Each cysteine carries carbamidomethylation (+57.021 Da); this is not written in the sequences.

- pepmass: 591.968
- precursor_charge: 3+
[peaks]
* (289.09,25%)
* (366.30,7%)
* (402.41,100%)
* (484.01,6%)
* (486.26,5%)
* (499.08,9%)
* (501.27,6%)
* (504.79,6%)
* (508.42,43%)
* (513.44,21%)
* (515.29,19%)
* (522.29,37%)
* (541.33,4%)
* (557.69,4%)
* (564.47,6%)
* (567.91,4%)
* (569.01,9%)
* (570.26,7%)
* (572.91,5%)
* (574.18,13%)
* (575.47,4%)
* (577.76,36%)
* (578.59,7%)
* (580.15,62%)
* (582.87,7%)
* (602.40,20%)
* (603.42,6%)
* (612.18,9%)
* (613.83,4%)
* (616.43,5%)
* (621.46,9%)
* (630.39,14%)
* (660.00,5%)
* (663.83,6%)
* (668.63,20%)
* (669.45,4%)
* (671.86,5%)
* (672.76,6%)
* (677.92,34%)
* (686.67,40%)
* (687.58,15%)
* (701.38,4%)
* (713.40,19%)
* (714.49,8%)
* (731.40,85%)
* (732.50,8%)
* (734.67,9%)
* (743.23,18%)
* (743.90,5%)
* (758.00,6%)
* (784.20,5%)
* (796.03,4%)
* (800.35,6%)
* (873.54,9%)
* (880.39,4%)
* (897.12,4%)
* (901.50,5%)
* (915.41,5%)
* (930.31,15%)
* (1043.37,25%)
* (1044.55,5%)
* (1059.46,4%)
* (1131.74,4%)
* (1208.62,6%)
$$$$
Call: IKEDQSGDGIESLLNR 0.99
PTMs: none
Intensity explained: 68%
Order not fixed by the main ion series: I1-D4, Q5-S6
Peak annotations: 289.09 is y2, 402.41 is y3, 515.29 is y4, 602.40 is y5, 731.40 is y6, 366.30 is y6++, 901.50 is y8, 508.42 is y9++, 486.26 is b4, 701.38 is b6, 873.54 is b8, 930.31 is b9, 1043.37 is b10, 522.29 is b10++, 630.39 is b12++, 686.67 is b13++, 743.23 is b14++, 800.35 is b15++, 713.40 is y6-H2O, 513.44 is b10-H2O++, 577.76 is b11-H2O++, 621.46 is b12-H2O++, 677.92 is b13-H2O++, 603.42 is y5 13C, 714.49 is y6-H2O 13C, 732.50 is y6 13C, 1044.55 is b10 13C

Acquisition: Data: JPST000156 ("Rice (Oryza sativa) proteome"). In terms of species, the sample is from Oryza sativa. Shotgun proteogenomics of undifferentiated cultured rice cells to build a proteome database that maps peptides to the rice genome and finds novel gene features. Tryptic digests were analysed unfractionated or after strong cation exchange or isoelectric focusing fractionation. Experimental condition: material: undifferentiated cultured cells; extract: tryptic digest; fraction: IEF fraction 1. Enzyme: trypsin. Data were collected on LTQ Orbitrap. Fragment tolerance: 0.5 m/z.